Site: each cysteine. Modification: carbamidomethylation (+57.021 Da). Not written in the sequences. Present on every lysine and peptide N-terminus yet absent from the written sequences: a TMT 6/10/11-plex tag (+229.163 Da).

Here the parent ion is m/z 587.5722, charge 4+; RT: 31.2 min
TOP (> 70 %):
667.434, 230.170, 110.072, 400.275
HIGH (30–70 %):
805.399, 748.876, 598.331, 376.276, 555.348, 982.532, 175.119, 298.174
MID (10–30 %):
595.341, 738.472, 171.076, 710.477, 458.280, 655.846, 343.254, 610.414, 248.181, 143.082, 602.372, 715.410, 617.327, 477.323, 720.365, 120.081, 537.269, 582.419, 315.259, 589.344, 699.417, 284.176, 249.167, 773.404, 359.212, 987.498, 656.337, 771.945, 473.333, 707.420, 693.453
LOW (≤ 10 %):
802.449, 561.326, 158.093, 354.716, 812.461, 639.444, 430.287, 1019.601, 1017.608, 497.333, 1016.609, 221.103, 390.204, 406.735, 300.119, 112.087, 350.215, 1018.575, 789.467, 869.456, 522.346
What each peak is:
175.12: y1
715.41: y7
812.46: y8
406.74: y8²⁺
982.53: y10
598.33: y12²⁺
655.85: y13²⁺
720.37: y14²⁺
748.88: y15²⁺
805.40: y16²⁺
537.27: y16³⁺
343.25: b1
400.28: b2
497.33: b3
610.41: b4
667.43: b5
738.47: b6
158.09: y1-NH3
315.26: a1
582.42: a4
639.44: a5
710.48: a6
143.08: int(P[Oxidation]G-CO)
171.08: int(P[Oxidation]G)
300.12: int(P[Oxidation]GE)
112.09: Imm-R-NH3
230.17: tag ion
Likeliest peptide: LGPLGAP[Oxidation]GEDGRP[Oxidation]GPP[Oxidation]GSIGIR
Probability correct: 70%
Alternatives: LGPLGAP[Oxidation]GEDGRP[Oxidation]GP[Oxidation]PGSIGIR 5%; anything else 25%
The site of the modification is ambiguous.
Measured neutral mass: 2346.260 Da

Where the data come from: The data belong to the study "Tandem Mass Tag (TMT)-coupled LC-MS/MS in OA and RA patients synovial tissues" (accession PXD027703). The sample was obtained from Homo sapiens. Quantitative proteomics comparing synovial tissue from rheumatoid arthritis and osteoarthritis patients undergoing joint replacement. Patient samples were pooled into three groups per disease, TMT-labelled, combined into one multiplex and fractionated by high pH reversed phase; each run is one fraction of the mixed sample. Recorded for this sample: run type: fraction series; material: synovial tissue; mixed groups: rheumatoid arthritis pools and osteoarthritis pools; extract: high pH reversed-phase peptide fraction. Proteins were proteolysed with trypsin. Acquisition details: instrument Q Exactive, fragmentation HCD.